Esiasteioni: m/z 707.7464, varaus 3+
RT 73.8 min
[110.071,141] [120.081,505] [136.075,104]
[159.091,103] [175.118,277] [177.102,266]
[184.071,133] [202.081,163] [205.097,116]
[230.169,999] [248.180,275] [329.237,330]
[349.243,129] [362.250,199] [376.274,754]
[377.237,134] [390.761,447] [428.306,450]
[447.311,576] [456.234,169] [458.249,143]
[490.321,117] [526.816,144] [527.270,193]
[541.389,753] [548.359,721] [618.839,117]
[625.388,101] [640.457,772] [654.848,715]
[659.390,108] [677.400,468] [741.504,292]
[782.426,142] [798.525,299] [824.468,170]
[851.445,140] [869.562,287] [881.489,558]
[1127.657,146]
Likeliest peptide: (tmt)-VVLVTGANSGIGFETAK(tmt)
Conf.: almost certain, 99%
Could also be: n/a
PTMs: a TMT 6/10/11-plex tag on the N-terminus and a TMT 6/10/11-plex tag on K17
Formula: C90[13C]8H163N21[15N]2O28
Precursor error: -3.5 ppm
Explained intensity: 70%
Bond coverage: 14 of 16
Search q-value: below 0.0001
Protein match: WW domain-containing oxidoreductase (Wwox, Q91WL8)
Order taken from the database: N8-G10
Identified fragments: {"120.081": "imm. F", "177.102": "int. GF-28", "184.071": "int. NS-18", "202.081": "int. NS", "205.097": "int. GF", "230.169": "tag ion", "329.237": "b1", "376.274": "y1", "428.306": "b2", "447.311": "y2", "541.389": "b3", "548.359": "y3", "640.457": "b4", "659.390": "y4-18", "677.400": "y4", "741.504": "b5", "798.525": "b6", "824.468": "y5", "869.562": "b7", "881.489": "y6", "1127.657": "b10"}

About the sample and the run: The sample analysed here came from Mus musculus. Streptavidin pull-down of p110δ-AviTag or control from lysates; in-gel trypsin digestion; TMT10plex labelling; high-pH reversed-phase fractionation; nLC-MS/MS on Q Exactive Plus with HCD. Experimental condition: material: CD4+ T cell blasts; extract: streptavidin affinity purification; mixed: p110δ-AviTag vs control pull-down, unstimulated vs TCR-stimulated. For digestion, trypsin was used. Spectra were recorded on Q Exactive Plus using HCD fragmentation.